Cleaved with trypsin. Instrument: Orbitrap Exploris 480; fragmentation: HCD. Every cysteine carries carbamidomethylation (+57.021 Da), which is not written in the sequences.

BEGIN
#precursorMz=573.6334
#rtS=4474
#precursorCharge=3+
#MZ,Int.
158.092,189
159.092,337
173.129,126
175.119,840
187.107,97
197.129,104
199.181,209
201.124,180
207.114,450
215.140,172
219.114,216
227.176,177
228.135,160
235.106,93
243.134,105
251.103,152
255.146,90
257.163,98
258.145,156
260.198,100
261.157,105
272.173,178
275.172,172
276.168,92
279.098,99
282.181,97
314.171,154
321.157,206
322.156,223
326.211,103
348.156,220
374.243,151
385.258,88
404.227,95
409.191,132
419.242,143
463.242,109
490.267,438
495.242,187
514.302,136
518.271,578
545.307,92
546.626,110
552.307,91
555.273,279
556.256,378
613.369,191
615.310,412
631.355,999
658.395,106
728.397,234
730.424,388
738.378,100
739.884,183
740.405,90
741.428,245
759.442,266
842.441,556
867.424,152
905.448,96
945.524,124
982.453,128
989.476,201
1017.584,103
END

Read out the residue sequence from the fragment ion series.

With m/z 573.6334 and charge 3+, the precursor has a neutral mass of 1717.878 Da.

In the y series, reading runs from the C-terminus and begins at water plus a proton (19.018):
y1 175.119: +156.101 = R
y2 276.168: +101.049 = T
y3 404.227: +128.059 = Q
y4 518.271: +114.044 = N
y5 631.355: +113.084 = L/I
y6 730.424: +99.069 = V
From the end of the y ladder to the whole peptide (MH+): 988.46 = a stretch of undetermined residues

b ladder, read from the N-terminal end, beginning with a proton (1.007):
b? 615.310: +614.303 = a stretch of undetermined residues
b? 728.397: +113.087 = L/I
b? 842.441: +114.044 = N
b? 989.476: +147.035 = M(+15.99)

Combined: [614.303 Da]LNM[Oxidation]VLNQTR. These steps give only the mass of each gap. Any L could be I.

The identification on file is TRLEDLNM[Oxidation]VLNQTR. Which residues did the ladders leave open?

TRLED accounts for the 614.303 gap (calc. 614.302).
Its calculated mass is 1717.878 Da, and the precursor gives 1717.878.

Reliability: very high, 99%
Ion assignments: {"631.355": "y5", "175.119": "y1", "518.271": "y4", "842.441": "b7", "615.310": "b5", "730.424": "y6", "728.397": "b6", "989.476": "b8", "158.092": "y1-NH3", "495.242": "b8 2+", "404.227": "y3", "276.168": "y2", "552.307": "prec-CH4SO 3+"}